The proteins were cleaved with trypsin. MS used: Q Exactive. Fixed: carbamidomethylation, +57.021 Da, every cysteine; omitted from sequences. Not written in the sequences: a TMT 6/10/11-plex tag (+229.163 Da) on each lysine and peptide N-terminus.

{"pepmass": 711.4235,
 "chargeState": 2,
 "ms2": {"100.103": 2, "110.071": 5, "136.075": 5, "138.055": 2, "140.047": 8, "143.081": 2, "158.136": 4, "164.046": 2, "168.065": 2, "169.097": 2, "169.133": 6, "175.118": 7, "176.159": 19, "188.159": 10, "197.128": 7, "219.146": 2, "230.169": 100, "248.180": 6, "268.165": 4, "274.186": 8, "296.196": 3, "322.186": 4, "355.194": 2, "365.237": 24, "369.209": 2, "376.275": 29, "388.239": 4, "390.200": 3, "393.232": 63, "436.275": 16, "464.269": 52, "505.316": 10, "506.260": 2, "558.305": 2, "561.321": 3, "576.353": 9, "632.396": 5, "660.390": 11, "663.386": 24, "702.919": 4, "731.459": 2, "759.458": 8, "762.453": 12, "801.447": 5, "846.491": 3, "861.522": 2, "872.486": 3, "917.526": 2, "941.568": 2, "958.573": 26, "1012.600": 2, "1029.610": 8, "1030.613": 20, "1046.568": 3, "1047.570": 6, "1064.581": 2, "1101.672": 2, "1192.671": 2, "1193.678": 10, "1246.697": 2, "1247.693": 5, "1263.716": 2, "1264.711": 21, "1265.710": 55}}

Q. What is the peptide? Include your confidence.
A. YAPVVSAEK (very high, 99%)

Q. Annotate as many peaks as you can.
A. imm Y (136.08); AP internal (169.10); PV-CO internal (169.13); PV internal (197.13); whole tag (230.17); APV internal (268.17); PVV internal (296.20); a_1+ (365.24); y_1+ (376.28); b_1+ (393.23); a_2+ (436.28); b_2+ (464.27); y_2+ (505.32); b_3+ (561.32); y_3+ (576.35); a_4+ (632.40); b_4+ (660.39); y_4+ (663.39); a_5+ (731.46); b_5+ (759.46); y_5+ (762.45); b_6+ (846.49); y_6+ (861.52); b_7+ (917.53); y_7+ (958.57); y_8+ (1029.61); b_8+ (1046.57)

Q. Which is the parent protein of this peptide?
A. Tubulin alpha chain (NEMVEDRAFT_v1g186200, A7S698), residues 272 to 280; number of other genes with the same peptide: 1.

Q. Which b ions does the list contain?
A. b1, b2, b3, b4, b5, b6, b7 and b8.

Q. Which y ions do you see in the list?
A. y1, y2, y3, y4, y5, y6, y7 and y8.

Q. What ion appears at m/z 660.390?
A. Peak at m/z 660.390, assigned b_4+: the first 4 residues (YAPV), charge 1+.